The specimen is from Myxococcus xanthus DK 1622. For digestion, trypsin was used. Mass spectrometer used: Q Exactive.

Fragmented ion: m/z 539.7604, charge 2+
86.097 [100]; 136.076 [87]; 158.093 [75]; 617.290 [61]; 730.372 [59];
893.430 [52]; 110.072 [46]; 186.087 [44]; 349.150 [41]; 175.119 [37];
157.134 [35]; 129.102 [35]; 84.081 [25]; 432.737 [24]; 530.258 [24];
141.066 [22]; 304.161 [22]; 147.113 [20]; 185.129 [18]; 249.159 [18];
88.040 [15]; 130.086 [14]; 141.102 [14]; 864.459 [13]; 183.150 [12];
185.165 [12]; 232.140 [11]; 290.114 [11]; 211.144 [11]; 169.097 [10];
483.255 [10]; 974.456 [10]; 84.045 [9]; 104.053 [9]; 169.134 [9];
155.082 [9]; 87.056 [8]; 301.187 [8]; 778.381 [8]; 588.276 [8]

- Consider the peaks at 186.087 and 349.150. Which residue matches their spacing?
  Delta = 163.063; match: tyrosine (Y) (residue mass 163.063).

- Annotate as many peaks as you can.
  175.119 y1; 304.161 y2; 530.258 y4; 617.290 y5; 730.372 y6; 893.430 y7; 186.087 b2; 349.150 b3; 87.056 a1; 158.093 a2; 84.045 imm. E-H2O; 86.097 imm. L/I; 136.076 imm. Y

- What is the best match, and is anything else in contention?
  NAYLSPEER
How sure: firm, 99%